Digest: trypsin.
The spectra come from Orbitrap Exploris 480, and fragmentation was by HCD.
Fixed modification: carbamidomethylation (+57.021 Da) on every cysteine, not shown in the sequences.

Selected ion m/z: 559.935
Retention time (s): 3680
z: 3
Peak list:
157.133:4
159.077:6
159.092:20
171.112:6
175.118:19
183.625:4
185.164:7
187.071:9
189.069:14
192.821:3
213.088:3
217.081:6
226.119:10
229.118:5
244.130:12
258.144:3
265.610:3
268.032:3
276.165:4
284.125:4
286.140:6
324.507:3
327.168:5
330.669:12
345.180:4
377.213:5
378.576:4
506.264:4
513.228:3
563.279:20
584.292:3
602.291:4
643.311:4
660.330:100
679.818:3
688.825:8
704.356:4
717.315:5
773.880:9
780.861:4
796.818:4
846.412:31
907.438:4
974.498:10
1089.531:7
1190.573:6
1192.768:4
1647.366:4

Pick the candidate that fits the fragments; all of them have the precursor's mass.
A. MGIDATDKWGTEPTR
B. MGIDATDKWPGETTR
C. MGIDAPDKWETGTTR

The answer is B, MGIDATDKWPGETTR. Ion types: b and y; matched: 11 for A, 13 for B and 7 for C.

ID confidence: confident
Fragment ions: 159.077 (int(DA-28)), 159.092 (Imm-W), 171.112 (int(GI)), 175.118 (y(1)), 187.071 (int(DA)), 189.069 (b(2)), 217.081 (int(TD)), 229.118 (int(ID)), 244.130 (int(DK)), 276.165 (y(2)), 284.125 (int(PGE)), 286.140 (int(GID)), 330.669 (y(6)(2+)), 377.213 (y(3)), 563.279 (y(5)), 643.311 (y(6)-17), 660.330 (y(6)), 679.818 (y(12)-18(2+)), 688.825 (y(12)(2+)), 773.880 (y(14)(2+)), 846.412 (y(7)), 974.498 (y(8)), 1089.531 (y(9)), 1190.573 (y(10))